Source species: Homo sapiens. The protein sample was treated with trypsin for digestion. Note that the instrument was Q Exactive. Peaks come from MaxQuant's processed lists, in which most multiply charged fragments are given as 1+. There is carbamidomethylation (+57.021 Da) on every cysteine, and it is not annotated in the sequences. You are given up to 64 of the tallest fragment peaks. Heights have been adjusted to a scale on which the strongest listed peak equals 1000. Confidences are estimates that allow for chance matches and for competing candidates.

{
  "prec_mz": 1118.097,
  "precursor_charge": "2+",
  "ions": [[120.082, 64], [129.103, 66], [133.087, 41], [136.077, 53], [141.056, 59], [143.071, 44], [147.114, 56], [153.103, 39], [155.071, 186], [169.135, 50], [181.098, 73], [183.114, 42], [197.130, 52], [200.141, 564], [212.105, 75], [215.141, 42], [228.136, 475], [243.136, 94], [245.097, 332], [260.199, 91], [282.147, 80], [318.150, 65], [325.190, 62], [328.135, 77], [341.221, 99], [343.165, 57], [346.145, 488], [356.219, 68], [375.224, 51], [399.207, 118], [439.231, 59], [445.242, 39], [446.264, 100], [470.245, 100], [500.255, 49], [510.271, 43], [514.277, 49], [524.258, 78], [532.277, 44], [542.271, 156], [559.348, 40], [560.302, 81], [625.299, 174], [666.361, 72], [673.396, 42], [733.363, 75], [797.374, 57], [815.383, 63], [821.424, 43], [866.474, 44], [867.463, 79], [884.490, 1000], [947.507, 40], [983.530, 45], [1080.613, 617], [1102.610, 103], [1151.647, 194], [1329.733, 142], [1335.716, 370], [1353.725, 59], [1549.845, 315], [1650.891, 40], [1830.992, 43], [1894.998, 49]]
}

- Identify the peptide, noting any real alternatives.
  NILPM(+15.99)TPVW(+15.99)APVPNLNADLK
P(correct): 0.85
Other possibilities: none found

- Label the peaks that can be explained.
  884.49 (y8), 1080.61 (y10), 200.14 (a2), 346.15 (int(PM(+15.99)T)), 228.14 (b2), 1335.72 (y12-H2O), 245.10 (int(PM(+15.99))), 1549.85 (y14), 1151.65 (y11), 625.30 (int(PNLNAD)), 542.27 (int(PM(+15.99)TPV)), 399.21 (int(PVW(+15.99))), 446.26 (y4), 470.25 (int(PVW(+15.99)A)), 341.22 (b3), 260.20 (y2), 560.30 (y5), 867.46 (y8-NH3), 328.14 (int(PM(+15.99)T-H2O)), 212.11 (int(PN)), 666.36 (int(PVW(+15.99)APV)), 129.10 (y1-H2O), 325.19 (int(PNL)), 1353.73 (y12), 439.23 (int(PNLN)), 147.11 (y1), 197.13 (int(PV)), 375.22 (y3), 169.14 (int(PV-CO)), 500.26 (int(TPVW(+15.99))), 1895.00 (y17), 866.47 (y8-H2O), 510.27 (int(PNLNA)), 1830.99 (y17-CH4SO), 673.40 (y6), 1650.89 (y15)

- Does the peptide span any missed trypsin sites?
  None were missed.

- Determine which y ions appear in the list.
  y1, y2, y3, y4, y5, y6, y8, y10, y11, y12, y14, y15 and y17.

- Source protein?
  Protein transport protein Sec24B (SEC24B, O95487), residues 532 to 551.

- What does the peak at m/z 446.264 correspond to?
  The signal at m/z 446.264 corresponds to y4, namely the last 4 residues (ADLK), charge 1+.